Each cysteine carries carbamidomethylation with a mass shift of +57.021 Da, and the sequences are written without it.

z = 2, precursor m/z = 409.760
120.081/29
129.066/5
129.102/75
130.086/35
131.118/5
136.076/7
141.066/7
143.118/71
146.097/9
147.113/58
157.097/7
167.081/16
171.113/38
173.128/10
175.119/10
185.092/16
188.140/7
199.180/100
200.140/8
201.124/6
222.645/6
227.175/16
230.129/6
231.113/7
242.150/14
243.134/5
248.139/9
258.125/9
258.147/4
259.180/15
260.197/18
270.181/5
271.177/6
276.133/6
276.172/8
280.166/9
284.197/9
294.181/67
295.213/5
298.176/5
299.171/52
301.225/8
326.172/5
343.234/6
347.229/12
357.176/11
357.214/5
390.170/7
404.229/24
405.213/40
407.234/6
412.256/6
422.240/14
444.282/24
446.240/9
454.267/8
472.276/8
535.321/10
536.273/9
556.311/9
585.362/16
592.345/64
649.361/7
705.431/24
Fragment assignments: y1 +K (147.113) | y2 +F (294.181) | y3 +Q (422.240) | y4 +L (535.321) | y5 +G (592.345) | y6 +L (705.431) | b2 +LL (227.175) | b3 +G (284.197) | y1-H2O (129.102) | y1-NH3 (130.086) | y2-H2O (276.172) | y3-H2O (404.229) | y3-NH3 (405.213) | a2 (199.180) | internal LG-CO (143.118) | internal LG (171.113) | internal LQ (242.150) | internal QF-CO (248.139) | internal QF (276.133) | internal GLQ (299.171) | internal LGLQ (412.256) | internal GLQF (446.240) | imm. F (120.081)
Putative peptide: LLGLQFK
Certainty: very strong, 98%
PTMs: none; Theoretical neutral mass: 817.5062 Da; Share of listed intensity explained: 69%; Bonds covered: 6 of 6; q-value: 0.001

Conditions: Origin (species): Treponema denticola ATCC 35405. Digestion of the proteins employed trypsin. The instrument was Q Exactive.